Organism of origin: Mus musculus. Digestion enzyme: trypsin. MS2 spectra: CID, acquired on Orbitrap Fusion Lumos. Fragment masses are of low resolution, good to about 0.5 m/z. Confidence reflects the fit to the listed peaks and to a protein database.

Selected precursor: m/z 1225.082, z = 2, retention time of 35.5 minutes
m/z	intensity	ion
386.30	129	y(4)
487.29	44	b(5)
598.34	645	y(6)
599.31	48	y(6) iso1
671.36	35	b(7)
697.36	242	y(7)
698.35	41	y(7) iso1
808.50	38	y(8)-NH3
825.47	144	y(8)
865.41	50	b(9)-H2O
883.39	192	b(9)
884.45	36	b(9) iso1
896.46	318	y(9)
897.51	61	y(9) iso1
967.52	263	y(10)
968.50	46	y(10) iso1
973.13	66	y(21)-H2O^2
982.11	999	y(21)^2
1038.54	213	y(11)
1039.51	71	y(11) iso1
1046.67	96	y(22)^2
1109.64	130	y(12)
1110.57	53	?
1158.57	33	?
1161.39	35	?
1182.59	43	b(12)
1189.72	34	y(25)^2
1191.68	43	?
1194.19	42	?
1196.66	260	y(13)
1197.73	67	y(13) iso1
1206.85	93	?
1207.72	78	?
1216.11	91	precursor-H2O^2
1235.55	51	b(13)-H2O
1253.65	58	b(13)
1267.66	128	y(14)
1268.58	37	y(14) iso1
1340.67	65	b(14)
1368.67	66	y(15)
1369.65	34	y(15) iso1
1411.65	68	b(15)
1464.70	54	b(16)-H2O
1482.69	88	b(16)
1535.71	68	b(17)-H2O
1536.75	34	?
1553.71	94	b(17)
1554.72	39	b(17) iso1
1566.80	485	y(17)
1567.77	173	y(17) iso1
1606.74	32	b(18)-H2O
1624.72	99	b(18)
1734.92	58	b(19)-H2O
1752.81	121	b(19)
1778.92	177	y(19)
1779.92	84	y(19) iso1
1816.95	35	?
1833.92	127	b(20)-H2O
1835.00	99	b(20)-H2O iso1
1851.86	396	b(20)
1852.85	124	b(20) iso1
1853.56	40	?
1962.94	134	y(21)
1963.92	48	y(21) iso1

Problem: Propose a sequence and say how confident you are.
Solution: AGTQEPSPDPTTASAAAAQVPDGGPR
Confidence: near certain, 99%

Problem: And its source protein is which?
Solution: non-specific serine/threonine protein kinase (Wnk2, E9QM73), residues 119 to 144.